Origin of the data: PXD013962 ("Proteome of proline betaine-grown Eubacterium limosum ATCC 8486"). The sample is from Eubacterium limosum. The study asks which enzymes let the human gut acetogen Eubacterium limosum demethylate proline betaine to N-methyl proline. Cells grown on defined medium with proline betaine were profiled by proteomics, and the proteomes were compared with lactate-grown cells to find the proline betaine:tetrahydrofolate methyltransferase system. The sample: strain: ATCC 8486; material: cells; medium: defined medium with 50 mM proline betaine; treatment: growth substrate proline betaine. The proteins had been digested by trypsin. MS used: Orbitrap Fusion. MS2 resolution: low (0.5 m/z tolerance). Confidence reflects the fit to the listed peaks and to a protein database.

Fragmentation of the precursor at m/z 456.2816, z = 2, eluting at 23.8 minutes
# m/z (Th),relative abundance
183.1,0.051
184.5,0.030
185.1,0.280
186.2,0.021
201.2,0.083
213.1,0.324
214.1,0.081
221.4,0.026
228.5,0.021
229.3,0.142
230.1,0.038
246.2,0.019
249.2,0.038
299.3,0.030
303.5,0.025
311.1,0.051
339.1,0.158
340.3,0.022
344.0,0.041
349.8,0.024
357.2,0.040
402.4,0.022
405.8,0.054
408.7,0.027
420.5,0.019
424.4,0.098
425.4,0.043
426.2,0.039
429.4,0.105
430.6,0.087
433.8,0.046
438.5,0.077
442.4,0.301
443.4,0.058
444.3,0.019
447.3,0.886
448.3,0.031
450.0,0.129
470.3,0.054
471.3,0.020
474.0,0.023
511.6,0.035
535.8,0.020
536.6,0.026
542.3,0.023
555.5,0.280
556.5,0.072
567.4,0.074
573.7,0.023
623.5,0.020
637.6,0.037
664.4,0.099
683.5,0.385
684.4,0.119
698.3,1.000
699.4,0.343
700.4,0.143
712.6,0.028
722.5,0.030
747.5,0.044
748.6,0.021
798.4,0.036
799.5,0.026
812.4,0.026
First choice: LN(deam)GAIPVVK (secure, 99%)
Modified residues: deamidation on N2; Calculated mass: 910.5488 Da; Neutral mass: 910.549 Da; Order taken from the database: L1-N2, G3-A4, V8-K9
Matched peaks: 201.2 a2 | 229.3 b2 | 246.2 y2 | 339.1 b4-H2O | 357.2 b4 | 424.4 y4-H2O | 442.4 y4 | 443.4 y4 iso1 | 447.3 precursor-H2O++ | 470.3 b5 | 471.3 b5 iso1 | 555.5 y5 | 556.5 y5 iso1 | 567.4 b6 | 683.5 y7 | 684.4 y7 iso1 | 747.5 b8-H2O